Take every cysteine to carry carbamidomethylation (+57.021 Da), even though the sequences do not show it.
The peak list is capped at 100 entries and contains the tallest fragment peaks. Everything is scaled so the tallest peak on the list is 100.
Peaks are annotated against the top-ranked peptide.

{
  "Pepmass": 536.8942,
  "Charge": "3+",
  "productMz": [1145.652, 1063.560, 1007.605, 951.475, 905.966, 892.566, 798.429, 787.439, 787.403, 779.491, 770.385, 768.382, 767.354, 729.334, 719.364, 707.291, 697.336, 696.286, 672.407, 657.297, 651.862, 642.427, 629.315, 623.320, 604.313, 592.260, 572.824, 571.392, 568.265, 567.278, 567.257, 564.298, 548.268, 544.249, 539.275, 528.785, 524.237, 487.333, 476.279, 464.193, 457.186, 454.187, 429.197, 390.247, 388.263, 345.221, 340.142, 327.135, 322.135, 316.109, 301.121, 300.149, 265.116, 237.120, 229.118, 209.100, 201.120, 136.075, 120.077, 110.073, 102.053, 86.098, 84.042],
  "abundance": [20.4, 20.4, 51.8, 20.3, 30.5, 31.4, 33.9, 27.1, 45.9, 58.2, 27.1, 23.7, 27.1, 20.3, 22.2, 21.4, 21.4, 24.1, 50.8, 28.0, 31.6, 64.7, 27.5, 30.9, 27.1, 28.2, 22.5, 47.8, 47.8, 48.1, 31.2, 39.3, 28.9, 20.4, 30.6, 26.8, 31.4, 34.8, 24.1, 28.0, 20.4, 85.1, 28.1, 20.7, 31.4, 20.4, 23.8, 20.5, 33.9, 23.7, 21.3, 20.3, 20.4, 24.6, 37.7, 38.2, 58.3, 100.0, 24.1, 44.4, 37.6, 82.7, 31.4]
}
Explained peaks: y4 at 524.24; y5 +V at 623.32; y6 +F at 770.39; b3 +YAS at 322.14; Y immonium at 136.08
Best candidate: YASPEMCFVFSDR, fairly high
Modified residues: only the fixed ones
Molecular formula: C71H101N17O22S2
Precursor error: -8.7 ppm
Matched intensity: 10%
Bond coverage: 4 of 12
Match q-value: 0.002
From protein: Adenylosuccinate lyase (ADSL, P30566)
Location: 21-33
Organism: Homo sapiens
Observed mass: 1607.661 Da
Stretches of unproven order: Y1-S3, P4-C7, F10-R13

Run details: Origin (species): Homo sapiens. Experimental condition: material: induced pluripotent stem cells; strain: 32R1-P32. Protein cleavage by trypsin. MS used: TripleTOF 5600.